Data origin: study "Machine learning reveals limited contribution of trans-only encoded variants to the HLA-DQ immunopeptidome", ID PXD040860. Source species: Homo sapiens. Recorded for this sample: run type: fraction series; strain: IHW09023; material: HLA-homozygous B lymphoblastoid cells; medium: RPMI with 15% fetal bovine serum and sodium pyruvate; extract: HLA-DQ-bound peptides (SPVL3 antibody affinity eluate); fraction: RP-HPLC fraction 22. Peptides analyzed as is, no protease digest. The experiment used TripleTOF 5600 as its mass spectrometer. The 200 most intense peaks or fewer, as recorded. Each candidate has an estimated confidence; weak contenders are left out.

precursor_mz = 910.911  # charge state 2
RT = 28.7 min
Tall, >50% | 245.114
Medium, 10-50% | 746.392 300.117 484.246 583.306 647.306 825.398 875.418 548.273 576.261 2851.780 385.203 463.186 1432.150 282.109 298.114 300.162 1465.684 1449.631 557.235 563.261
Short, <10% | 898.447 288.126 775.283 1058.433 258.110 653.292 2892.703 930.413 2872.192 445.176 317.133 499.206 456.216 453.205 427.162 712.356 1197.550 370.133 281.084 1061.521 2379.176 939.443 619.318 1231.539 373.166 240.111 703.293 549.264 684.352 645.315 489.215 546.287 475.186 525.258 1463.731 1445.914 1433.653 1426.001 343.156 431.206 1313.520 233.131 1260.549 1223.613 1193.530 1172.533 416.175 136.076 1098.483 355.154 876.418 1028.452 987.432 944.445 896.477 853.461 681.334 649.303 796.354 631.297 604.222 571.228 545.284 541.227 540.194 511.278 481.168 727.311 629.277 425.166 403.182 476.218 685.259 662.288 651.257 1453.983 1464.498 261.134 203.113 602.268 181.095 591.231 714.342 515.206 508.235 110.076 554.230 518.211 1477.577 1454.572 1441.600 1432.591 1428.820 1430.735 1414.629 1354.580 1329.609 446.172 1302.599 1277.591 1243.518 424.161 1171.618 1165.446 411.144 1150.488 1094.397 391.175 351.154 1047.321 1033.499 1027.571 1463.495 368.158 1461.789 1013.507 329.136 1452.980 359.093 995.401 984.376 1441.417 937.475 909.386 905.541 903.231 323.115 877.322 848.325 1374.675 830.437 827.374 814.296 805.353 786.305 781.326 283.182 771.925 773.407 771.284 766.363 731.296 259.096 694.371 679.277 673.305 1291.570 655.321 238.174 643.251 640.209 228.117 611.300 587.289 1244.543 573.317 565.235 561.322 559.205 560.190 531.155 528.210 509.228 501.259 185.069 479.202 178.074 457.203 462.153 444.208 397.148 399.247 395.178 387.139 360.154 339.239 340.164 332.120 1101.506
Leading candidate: YPSDIAVEWESNGQPE, secure, 99%
Formula: C80H113N19O30
Share of listed intensity explained: 30%
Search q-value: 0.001
Order taken from the database: Y1-P2, S3-D4, E10-S11, N12-G13, P15-E16
Peak assignments: imm. Y at 136.08, a2 at 233.13, y2 at 245.11, b2 at 261.13, internal-PSD-18 at 282.11, internal-PSD at 300.12, internal-DIA at 300.16, y3-18 at 355.15, y3 at 373.17, b4-18 at 445.18, b4-18 isotope at 446.17, b4 at 463.19, internal-PSDIA at 484.25, a5 at 548.27, b5 at 576.26, internal-PSDIAV at 583.31, a6 at 619.32, b6-18 at 629.28, b6 at 647.31, b7 at 746.39, b8 at 875.42, b8 isotope at 876.42, a9 at 1033.50, y9-17 at 1058.43, b9 at 1061.52, b10-18 at 1172.53, b11 at 1277.59